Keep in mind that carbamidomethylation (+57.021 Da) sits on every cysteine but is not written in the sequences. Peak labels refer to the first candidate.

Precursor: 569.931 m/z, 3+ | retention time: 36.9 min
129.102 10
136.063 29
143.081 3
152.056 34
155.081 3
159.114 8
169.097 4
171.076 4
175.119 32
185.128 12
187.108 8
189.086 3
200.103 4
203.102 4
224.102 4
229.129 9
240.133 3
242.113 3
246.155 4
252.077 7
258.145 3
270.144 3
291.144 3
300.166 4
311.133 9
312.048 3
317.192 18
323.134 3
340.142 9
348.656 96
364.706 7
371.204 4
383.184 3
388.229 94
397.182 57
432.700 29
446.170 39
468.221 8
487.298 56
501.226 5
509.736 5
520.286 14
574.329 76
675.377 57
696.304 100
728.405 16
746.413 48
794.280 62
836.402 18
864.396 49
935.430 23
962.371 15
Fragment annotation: y1 (175.12) | y2 (246.16) | y3 (317.19) | y4 (388.23) | y5 (487.30) | y6 (574.33) | y7 (675.38) | y8 (746.41) | b6 (794.28) | b7++ (446.17) | b8 (962.37) | b13++ (696.30) | y2-NH3 (229.13) | y3-NH3 (300.17) | y4-NH3 (371.20) | y8-H2O (728.41) | y8-H2O++ (364.71) | b3-H3PO4 (311.13) | b5-H3PO4++ (291.14) | b6-H3PO4++ (348.66) | b7-H3PO4++ (397.18) | b8-H3PO4 (864.40) | b8-H3PO4++ (432.70) | b9-H3PO4 (935.43) | b9-H3PO4++ (468.22) | internal AA (143.08) | internal SV-CO (159.11) | internal PA (169.10) | internal TS-H2O (171.08) | internal SV (187.11) | internal TS (189.09) | internal PAA (240.13) | internal SVA (258.15)
Match: [+42.0106]-AS[+79.9663]QNRDPAATSVAAAR
ID confidence: secure, 99%
Modifications: acetylation on the N-terminus and phosphorylation on S2
Molecular formula: C65H111N24O28P
Monoisotopic mass: 1706.7737 Da
Backbone bonds with an ion: 10 of 15
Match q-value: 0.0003
Protein's organism: Homo sapiens
Observed mass: 1706.771 Da
Order not shown by the fragments: A1-D6

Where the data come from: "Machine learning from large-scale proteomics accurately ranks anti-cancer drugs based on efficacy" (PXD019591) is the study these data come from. Organism: Homo sapiens. Sample conditions: material: cancer cell line. The digest was prepared with trypsin. The measurements were made on Q Exactive Plus.